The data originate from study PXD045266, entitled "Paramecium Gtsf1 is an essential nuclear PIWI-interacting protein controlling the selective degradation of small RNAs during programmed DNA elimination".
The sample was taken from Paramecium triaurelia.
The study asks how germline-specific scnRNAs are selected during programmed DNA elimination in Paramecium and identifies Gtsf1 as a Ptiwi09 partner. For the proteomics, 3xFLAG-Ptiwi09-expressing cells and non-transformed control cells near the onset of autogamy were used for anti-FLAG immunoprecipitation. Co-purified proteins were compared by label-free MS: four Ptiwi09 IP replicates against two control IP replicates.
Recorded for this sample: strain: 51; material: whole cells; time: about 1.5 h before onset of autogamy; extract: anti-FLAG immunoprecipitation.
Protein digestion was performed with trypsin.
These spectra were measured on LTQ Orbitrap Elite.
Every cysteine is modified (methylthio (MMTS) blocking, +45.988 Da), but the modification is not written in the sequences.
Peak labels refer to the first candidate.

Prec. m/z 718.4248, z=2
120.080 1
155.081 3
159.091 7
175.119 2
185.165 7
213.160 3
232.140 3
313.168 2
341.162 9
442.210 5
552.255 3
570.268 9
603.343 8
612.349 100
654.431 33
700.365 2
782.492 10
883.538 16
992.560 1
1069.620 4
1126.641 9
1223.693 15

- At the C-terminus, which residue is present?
  Arginine (R)

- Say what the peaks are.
  - y1, 175.119
- y2, 232.140
- y6, 654.431
- y7, 782.492
- y8, 883.538
- y9, 1069.620
- y10, 1126.641
- y11, 1223.693
- y11++, 612.349
- b2, 213.160
- b9, 992.560
- y11-H2O++, 603.343
- a2, 185.165
- int(PG), 155.081
- int(PGW), 341.162
- int(PGWT), 442.210
- int(PGWTQ), 570.268
- immonium W, 159.091

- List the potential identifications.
  LVPGWTQPIVIGR (confidence 99%)

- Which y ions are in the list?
  y1, y2, y6, y7, y8, y9, y10 and y11.

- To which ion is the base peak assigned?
  The peak at m/z 612.349 is y11++: the last 11 residues (PGWTQPIVIGR), charge 2+.

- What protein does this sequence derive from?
  Isocitrate dehydrogenase [NADP] (POCTA_138.1.T0070239, A0A8S1SAP0, Paramecium octaurelia), residues 133 to 145; number of other genes with the same peptide: 3.

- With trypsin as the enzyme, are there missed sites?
  None present.